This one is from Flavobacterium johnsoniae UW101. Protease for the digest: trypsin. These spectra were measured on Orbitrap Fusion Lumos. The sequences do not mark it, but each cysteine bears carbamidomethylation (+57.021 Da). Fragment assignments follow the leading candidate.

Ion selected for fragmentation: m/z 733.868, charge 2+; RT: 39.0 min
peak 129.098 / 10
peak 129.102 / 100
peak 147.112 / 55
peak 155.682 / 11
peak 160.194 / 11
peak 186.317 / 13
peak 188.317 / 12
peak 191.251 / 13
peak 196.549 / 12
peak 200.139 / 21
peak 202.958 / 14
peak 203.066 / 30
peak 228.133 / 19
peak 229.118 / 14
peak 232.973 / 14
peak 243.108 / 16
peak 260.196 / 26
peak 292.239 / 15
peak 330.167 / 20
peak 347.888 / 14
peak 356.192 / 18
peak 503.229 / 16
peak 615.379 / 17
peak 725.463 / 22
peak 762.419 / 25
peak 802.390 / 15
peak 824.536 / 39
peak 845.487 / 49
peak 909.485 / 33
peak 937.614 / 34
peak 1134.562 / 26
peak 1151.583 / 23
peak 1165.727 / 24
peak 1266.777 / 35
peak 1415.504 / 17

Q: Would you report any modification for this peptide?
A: Yes. Modification list: oxidation on M7.

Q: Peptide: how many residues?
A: 12 residues.

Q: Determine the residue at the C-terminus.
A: The residue is lysine (K).

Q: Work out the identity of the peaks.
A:
mz,ion
147.112,y1 +K
260.196,y2 +I
615.379,y5 +QNL
762.419,y6 +M[Oxidation]
909.485,y7 +F
1151.583,y9 +NQ
203.066,b2 +SD
129.102,y1-H2O
845.487,y7-CH4SO
1134.562,y9-NH3
356.192,internal-LNQ
503.229,internal-M[Oxidation]QNL

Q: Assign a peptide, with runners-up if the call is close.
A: SDLNQFM[Oxidation]QNLIK
Assignment confidence: high, 99%

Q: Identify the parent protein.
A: Uncharacterized protein (Fjoh_1439, A5FJZ9), residues 180 to 191.

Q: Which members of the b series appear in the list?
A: b2.